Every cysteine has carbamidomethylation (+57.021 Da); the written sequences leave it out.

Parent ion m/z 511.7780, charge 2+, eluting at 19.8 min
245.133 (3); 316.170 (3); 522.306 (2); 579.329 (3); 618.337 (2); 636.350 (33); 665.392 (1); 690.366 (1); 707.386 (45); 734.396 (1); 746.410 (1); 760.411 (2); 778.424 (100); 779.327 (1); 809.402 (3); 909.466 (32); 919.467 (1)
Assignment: IMAAGGTVFR (confidence 99%)
Mods: none
Neutral mass: 1021.541 Da
Peak labels:
y4: 522.306
y5: 579.329
y6: 636.350
y7: 707.386
y8: 778.424
y9: 909.466
b2: 245.133
b3: 316.170
y6-H2O: 618.337
y7-NH3: 690.366
y8-H2O: 760.411

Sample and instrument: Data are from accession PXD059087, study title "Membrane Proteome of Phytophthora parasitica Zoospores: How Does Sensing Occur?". The specimen is from Phytophthora nicotianae. The protein sample was treated with trypsin for digestion. The mass spectrometer used for acquisition was timsTOF Pro.